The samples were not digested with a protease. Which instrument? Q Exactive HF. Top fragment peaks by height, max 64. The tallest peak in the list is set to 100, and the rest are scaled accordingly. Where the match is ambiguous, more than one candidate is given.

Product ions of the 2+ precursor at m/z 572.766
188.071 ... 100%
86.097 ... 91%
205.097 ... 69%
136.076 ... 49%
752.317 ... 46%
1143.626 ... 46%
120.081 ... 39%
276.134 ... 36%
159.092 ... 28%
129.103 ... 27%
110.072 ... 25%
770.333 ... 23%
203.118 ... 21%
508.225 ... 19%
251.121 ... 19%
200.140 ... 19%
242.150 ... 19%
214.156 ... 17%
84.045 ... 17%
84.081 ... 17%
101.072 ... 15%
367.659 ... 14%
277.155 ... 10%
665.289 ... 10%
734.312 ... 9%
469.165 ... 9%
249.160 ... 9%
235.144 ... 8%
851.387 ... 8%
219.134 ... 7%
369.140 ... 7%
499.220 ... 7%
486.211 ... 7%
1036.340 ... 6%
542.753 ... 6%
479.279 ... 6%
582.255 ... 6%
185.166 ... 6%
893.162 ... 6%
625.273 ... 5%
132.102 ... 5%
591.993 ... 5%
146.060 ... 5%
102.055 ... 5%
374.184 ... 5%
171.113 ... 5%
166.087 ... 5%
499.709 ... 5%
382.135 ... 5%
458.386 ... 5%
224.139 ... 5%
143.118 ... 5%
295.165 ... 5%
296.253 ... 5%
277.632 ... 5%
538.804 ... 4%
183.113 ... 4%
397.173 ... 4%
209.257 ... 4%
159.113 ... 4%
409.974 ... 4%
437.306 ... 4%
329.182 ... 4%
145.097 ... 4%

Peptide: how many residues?
Its length is 10 residues.

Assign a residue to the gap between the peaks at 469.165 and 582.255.
The peaks are 113.090 apart, matching leucine or isoleucine (L/I) with residue mass 113.084.

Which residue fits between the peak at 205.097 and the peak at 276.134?
Gap: 71.037 | Match: alanine (A) | Residue mass: 71.037

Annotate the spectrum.
imm. L/I: 86.097
y1: 205.097
b7-H2O: 752.317
y2: 276.134
imm. W: 159.092
imm. H: 110.072
b7: 770.333
imm. E-H2O: 84.045
b6-H2O: 665.289
b4: 469.165
b8-H2O: 851.387
b5: 582.255
imm. E: 102.055
b3: 382.135

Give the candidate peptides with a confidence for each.
HEDSLTSVAW
Confidence: secure

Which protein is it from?
WD repeat-containing protein 26 (WDR26, Q9H7D7), residues 445 to 454.